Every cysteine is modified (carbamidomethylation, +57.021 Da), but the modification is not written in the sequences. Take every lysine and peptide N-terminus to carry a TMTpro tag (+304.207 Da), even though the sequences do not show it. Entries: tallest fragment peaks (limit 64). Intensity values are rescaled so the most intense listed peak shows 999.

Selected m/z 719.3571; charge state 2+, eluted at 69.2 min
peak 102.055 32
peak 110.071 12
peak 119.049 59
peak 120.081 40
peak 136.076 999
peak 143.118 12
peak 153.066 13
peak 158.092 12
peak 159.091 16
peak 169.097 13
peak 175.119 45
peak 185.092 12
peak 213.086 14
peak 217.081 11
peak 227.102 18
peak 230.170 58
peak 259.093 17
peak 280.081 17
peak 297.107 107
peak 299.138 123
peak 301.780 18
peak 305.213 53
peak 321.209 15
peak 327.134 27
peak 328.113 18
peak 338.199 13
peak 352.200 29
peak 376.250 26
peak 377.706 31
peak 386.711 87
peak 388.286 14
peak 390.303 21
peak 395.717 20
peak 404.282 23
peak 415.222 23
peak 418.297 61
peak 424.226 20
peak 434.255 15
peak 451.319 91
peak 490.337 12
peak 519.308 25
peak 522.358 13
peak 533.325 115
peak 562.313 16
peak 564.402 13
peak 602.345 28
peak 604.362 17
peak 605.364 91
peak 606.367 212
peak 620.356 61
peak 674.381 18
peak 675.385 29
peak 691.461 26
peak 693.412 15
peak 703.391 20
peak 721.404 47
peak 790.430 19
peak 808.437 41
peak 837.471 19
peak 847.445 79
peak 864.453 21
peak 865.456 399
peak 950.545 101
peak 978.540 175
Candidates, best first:
  LDSTSGLYYD | 0.99
PTMs: only the fixed ones
Theoretical neutral mass: 1436.6996 Da
Intensity explained: 65%
Cleavages seen: 8 of 9
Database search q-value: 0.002
Measured neutral mass: 1436.700 Da
Termini: one end was not made by the enzyme
Order not fixed by the main ion series: Y9-D10
Explained peaks: y2 (297.107), b1 (418.297), b2 (533.325), b3 (620.356), b4 (721.404), b5 (808.437), b6 (865.456), b7 (978.540), b3-H2O (602.345), b4-H2O (703.391), b5-H2O (790.430), b6-H2O (847.445), a1 (390.303), a4 (693.412), a7 (950.545), internal YY-CO (299.138), internal YY (327.134), immonium Y (136.076), intact tag (305.213)

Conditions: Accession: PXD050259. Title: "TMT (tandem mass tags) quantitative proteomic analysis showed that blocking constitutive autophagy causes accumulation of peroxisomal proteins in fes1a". Species of origin: Arabidopsis thaliana. Conditions of this sample: material: seedlings; medium: MS solid medium. Digestion enzyme: trypsin. Mass spectrometer Q Exactive HF, fragmentation HCD.